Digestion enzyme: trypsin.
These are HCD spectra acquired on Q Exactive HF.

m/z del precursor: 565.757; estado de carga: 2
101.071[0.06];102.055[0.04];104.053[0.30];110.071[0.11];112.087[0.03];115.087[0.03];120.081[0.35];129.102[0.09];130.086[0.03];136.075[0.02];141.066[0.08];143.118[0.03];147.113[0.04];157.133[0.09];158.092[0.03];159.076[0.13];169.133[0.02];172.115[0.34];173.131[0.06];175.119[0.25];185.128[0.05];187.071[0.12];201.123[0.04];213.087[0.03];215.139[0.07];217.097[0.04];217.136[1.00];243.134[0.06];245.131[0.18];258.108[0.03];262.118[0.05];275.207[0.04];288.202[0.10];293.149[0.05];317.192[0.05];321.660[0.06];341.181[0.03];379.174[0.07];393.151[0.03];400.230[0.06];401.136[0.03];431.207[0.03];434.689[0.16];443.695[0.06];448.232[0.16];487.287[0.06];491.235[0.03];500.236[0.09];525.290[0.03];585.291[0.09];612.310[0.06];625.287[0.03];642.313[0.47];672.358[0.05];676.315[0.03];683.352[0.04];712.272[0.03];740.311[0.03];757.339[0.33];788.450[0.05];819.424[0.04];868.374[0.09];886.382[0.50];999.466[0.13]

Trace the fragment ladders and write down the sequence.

The neutral mass is 1129.499 Da for the 2+ precursor at m/z 565.757.

y series read C-terminus first; origin at water plus a proton (19.018):
y1 175.119: +156.101 = R
y2 288.202: +113.083 = L/I
y3 448.232: +160.030 = C(+57.02)
y4 585.291: +137.059 = H
y5 642.313: +57.022 = G
y6 757.339: +115.026 = D
y7 886.382: +129.043 = E
y8 999.466: +113.084 = L/I
Gap between the last y ion and the whole peptide (MH+): 131.04 = M

MLEDGHC[Carbamidomethyl]LR, calculated mass 1129.501 Da, is the peptide that was matched. The mass differences alone cannot distinguish L from I.

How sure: confident
Assignments: 102.055 = Imm-E | 104.053 = Imm-M | 110.071 = Imm-H | 112.087 = Imm-R-NH3 | 158.092 = y1-NH3 | 175.119 = y1 | 215.139 = int(LE-CO) | 217.136 = a2 | 243.134 = int(LE) | 245.131 = b2 | 288.202 = y2 | 293.149 = y4++ | 321.660 = y5++ | 379.174 = y6++ | 431.207 = y3-NH3 | 434.689 = y7-H2O++ | 443.695 = y7++ | 448.232 = y3 | 491.235 = y8-H2O++ | 500.236 = y8++ | 585.291 = y4 | 625.287 = y5-NH3 | 642.313 = y5 | 740.311 = y6-NH3 | 757.339 = y6 | 868.374 = y7-H2O | 886.382 = y7 | 999.466 = y8